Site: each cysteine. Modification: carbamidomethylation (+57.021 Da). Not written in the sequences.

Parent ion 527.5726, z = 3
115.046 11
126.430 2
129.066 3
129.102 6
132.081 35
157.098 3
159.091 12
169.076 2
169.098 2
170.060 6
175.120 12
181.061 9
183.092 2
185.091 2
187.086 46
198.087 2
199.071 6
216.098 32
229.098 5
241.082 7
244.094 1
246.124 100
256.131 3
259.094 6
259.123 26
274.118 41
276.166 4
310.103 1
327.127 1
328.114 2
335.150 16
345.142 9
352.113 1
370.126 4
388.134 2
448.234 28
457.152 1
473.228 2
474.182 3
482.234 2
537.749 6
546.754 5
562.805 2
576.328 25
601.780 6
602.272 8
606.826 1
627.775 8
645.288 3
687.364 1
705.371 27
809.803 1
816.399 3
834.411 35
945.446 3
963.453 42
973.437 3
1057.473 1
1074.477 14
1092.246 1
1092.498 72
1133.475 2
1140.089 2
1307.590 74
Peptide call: SWSQEEEEKLCR, very strong
Monoisotopic mass: 1579.6937 Da
Precursor mass error: +1.5 ppm
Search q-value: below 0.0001
Organism: Sordaria macrospora
Neutral mass: 1579.696 Da
Order not fixed by the main ion series: S1-W2, S3-Q4
Peaks accounted for:
| m/z | ion |
|---|---|
| 159.091 | Imm-W |
| 175.120 | y1 |
| 198.087 | internal-SQ-H2O |
| 216.098 | internal-SQ |
| 241.082 | internal-EE-H2O |
| 246.124 | a2 |
| 259.094 | internal-EE |
| 274.118 | b2 |
| 335.150 | y2 |
| 345.142 | internal-SQE |
| 370.126 | internal-EEE-H2O |
| 388.134 | internal-EEE |
| 448.234 | y3 |
| 473.228 | y7-H2O²⁺ |
| 474.182 | internal-SQEE |
| 482.234 | y7²⁺ |
| 537.749 | y8-H2O²⁺ |
| 546.754 | y8²⁺ |
| 576.328 | y4 |
| 601.780 | y9-H2O²⁺ |
| 602.272 | y9-NH3²⁺ |
| 645.288 | y10-H2O²⁺ |
| 687.364 | y5-H2O |
| 705.371 | y5 |
| 816.399 | y6-H2O |
| 834.411 | y6 |
| 945.446 | y7-H2O |
| 963.453 | y7 |
| 1092.498 | y8 |
| 1133.475 | b9 |
| 1307.590 | y10 |

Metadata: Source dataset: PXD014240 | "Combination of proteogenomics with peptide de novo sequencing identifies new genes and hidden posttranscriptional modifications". Sample from Sordaria macrospora. The sample: strain: R19027 (wild type); genotype: wild type; genome: PRJNA391581; material: mycelium; time: 7 days; medium: BMM liquid medium; method: trypsin digestion, pH 8. Proteins were proteolysed with trypsin.